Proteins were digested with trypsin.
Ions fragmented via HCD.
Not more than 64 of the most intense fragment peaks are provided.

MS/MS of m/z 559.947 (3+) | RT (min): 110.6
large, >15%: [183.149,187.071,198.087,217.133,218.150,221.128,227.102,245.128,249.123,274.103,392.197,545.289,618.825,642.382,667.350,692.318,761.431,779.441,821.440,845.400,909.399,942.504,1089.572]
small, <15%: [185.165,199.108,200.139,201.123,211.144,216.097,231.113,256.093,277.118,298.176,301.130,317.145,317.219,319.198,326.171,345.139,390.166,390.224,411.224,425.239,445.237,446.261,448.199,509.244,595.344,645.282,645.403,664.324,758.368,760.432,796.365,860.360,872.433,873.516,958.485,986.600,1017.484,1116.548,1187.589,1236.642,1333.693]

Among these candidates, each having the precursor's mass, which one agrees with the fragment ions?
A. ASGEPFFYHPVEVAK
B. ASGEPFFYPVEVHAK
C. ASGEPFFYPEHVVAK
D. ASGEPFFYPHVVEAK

(A)
b and y ion matches: 15 for A, 12 for B, 13 for C and 13 for D.

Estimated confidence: secure, 99%
Identified fragments: y2 (218.150), y3 (317.219), y4 (446.261), y6 (642.382), y7 (779.441), y7^2 (390.224), y8 (942.504), y9 (1089.572), y9^2 (545.289), y10 (1236.642), y10^2 (618.825), y11 (1333.693), y11^2 (667.350), b3 (216.097), b4 (345.139), y2-H2O (200.139), y2-NH3 (201.123), y7-H2O (761.431), b3-H2O (198.087), a4 (317.145), internal-SGE-H2O (256.093), internal-SGE (274.103), internal-PVE (326.171), internal-PFF (392.197), internal-PVEV (425.239), internal-FYH (448.199), internal-PFFYH (692.318)